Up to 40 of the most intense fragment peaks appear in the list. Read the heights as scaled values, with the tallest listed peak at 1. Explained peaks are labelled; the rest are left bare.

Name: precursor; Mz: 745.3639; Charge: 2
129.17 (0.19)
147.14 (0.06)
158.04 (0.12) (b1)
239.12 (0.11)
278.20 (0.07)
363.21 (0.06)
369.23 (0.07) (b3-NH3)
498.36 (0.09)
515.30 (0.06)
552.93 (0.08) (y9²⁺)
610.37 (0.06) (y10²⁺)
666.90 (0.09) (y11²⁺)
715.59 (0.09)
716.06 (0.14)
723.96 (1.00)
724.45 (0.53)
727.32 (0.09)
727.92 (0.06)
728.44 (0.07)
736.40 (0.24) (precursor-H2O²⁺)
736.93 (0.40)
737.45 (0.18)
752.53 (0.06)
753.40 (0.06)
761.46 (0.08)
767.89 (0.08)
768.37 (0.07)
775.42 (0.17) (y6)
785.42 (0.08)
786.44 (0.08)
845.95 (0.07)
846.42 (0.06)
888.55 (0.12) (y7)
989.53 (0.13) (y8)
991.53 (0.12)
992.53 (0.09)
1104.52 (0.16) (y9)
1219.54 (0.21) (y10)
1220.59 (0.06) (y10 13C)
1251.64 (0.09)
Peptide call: (+43.01)-NLDDTIDDEKLR
Chance of being right: 75%
Alternative assignments: -
Neutral mass: 1488.713 Da

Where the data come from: This sample is of Homo sapiens origin. Digestion enzyme: trypsin. Data were collected with HCD fragmentation on Orbitrap Fusion Lumos. Low-resolution MS/MS; allow 0.5 m/z on fragment masses.